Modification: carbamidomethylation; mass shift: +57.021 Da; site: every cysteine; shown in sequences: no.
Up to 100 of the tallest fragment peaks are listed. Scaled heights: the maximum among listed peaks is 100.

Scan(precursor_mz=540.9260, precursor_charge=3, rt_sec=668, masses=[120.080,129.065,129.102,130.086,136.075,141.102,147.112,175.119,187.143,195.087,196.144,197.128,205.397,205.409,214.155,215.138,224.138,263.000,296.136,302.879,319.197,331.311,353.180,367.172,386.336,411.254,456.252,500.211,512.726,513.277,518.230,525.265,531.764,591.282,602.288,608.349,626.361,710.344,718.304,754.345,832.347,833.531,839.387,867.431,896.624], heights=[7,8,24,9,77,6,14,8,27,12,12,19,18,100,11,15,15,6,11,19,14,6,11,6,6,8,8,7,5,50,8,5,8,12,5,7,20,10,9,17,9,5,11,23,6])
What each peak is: 147.11 -> y1 | 319.20 -> y3 | 456.25 -> y4 | 513.28 -> y5 | 626.36 -> y6 | 518.23 -> b4 | 718.30 -> b6 | 832.35 -> b7 | 129.10 -> y1-18 | 130.09 -> y1-17 | 608.35 -> y6-18 | 500.21 -> b4-18 | 296.14 -> internal-GHT | 367.17 -> internal-GHTA | 136.08 -> immonium Y
First choice: [+27.9949]-MKETAENYLGHTAK
Reliability: 0.85
Error: -3.2 ppm
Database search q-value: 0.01
Measured neutral mass: 1619.756 Da
Order not shown by the fragments: M1-T4, A5-E6, T12-A13

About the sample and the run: The specimen is from Mus musculus. Proteolysis: trypsin. Fragmentation was carried out by HCD, with Q Exactive as the instrument.